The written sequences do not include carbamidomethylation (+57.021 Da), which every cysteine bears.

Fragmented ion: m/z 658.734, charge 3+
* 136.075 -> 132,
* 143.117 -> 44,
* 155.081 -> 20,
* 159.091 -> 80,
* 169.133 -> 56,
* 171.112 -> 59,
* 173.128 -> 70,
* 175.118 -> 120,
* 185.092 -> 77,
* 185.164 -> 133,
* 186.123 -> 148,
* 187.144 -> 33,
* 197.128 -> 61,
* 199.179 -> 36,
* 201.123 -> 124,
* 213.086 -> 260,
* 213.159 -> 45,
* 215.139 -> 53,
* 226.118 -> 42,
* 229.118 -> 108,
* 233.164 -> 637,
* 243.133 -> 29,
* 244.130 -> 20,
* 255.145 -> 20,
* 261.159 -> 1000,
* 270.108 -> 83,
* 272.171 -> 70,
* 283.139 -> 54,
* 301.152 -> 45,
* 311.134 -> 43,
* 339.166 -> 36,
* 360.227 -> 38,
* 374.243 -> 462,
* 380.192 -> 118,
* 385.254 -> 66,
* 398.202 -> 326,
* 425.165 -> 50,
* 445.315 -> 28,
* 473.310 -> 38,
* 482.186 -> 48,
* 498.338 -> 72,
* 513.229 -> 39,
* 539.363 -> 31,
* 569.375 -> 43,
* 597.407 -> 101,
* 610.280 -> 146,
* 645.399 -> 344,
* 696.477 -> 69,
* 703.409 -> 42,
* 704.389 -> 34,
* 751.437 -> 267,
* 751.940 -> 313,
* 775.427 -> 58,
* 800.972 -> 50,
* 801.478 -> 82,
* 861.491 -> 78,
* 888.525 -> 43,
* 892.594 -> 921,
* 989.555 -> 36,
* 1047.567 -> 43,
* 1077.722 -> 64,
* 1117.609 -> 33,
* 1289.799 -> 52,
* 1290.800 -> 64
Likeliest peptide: LFLVPDPEGKPVVVVLPR (probable, 90%)
Elemental formula: C95H156N22O23
Calculated monoisotopic mass: 1973.1714 Da
Bonds covered: 7 of 17
Neutral mass: 1973.180 Da
Fragment matches:
* 136.075 -> 132 ?,
* 143.117 -> 44 ?,
* 155.081 -> 20 ?,
* 159.091 -> 80 ?,
* 169.133 -> 56 ?,
* 171.112 -> 59 ?,
* 173.128 -> 70 ?,
* 175.118 -> 120 y1,
* 185.092 -> 77 ?,
* 185.164 -> 133 ?,
* 186.123 -> 148 ?,
* 187.144 -> 33 ?,
* 197.128 -> 61 ?,
* 199.179 -> 36 ?,
* 201.123 -> 124 ?,
* 213.086 -> 260 ?,
* 213.159 -> 45 ?,
* 215.139 -> 53 ?,
* 226.118 -> 42 ?,
* 229.118 -> 108 ?,
* 233.164 -> 637 a2,
* 243.133 -> 29 ?,
* 244.130 -> 20 ?,
* 255.145 -> 20 y2-NH3,
* 261.159 -> 1000 b2,
* 270.108 -> 83 ?,
* 272.171 -> 70 y2,
* 283.139 -> 54 ?,
* 301.152 -> 45 ?,
* 311.134 -> 43 ?,
* 339.166 -> 36 ?,
* 360.227 -> 38 internal FLV,
* 374.243 -> 462 b3,
* 380.192 -> 118 ?,
* 385.254 -> 66 y3,
* 398.202 -> 326 ?,
* 425.165 -> 50 ?,
* 445.315 -> 28 a4,
* 473.310 -> 38 b4,
* 482.186 -> 48 ?,
* 498.338 -> 72 ?,
* 513.229 -> 39 ?,
* 539.363 -> 31 ?,
* 569.375 -> 43 ?,
* 597.407 -> 101 ?,
* 610.280 -> 146 ?,
* 645.399 -> 344 y12++,
* 696.477 -> 69 ?,
* 703.409 -> 42 ?,
* 704.389 -> 34 ?,
* 751.437 -> 267 y14++,
* 751.940 -> 313 y14++ isotope,
* 775.427 -> 58 ?,
* 800.972 -> 50 y15++,
* 801.478 -> 82 y15++ isotope,
* 861.491 -> 78 ?,
* 888.525 -> 43 ?,
* 892.594 -> 921 ?,
* 989.555 -> 36 ?,
* 1047.567 -> 43 ?,
* 1077.722 -> 64 ?,
* 1117.609 -> 33 ?,
* 1289.799 -> 52 y12,
* 1290.800 -> 64 y12 isotope

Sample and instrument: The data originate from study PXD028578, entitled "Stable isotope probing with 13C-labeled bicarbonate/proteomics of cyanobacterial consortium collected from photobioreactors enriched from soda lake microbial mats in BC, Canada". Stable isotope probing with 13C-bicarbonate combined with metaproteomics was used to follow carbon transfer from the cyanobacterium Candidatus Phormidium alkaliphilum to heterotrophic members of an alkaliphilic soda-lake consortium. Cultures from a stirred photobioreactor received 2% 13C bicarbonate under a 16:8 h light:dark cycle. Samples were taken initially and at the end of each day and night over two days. Conditions of this sample: organism: cyanobacterial consortium (Candidatus Phormidium alkaliphilum with heterotrophic bacteria); material: cell pellet; treatment: 13C-bicarbonate (2% 13C); setting: stirred photobioreactor, 16:8 h light:dark. Peptides were generated by digestion with trypsin. Instrument and fragmentation method: Q Exactive, HCD.